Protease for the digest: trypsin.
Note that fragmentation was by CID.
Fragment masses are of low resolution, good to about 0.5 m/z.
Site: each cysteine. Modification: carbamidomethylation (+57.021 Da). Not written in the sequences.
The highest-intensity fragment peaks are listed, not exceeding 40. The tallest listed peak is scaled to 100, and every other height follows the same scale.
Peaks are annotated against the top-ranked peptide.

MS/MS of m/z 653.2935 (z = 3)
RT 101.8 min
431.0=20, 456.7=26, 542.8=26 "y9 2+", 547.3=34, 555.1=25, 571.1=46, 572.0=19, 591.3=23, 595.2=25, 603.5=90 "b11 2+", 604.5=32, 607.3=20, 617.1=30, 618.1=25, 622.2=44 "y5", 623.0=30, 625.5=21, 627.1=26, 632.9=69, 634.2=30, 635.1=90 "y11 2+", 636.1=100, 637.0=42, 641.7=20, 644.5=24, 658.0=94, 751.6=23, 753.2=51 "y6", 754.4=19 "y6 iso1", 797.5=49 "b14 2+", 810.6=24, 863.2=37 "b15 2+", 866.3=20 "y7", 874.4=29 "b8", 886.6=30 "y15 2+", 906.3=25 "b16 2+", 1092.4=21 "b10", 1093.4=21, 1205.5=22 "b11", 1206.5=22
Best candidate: ADCLDDLAFAIMQEMSK
Assignment confidence: 0.90
Competing matches: none close
Monoisotopic mass: 1956.8631 Da
Backbone bonds with an ion: 9 of 16
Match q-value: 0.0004
Measured neutral mass: 1956.859 Da
Order taken from the database: A1-D2, C3-D6, L7-A8, F9-A10, Q13-E14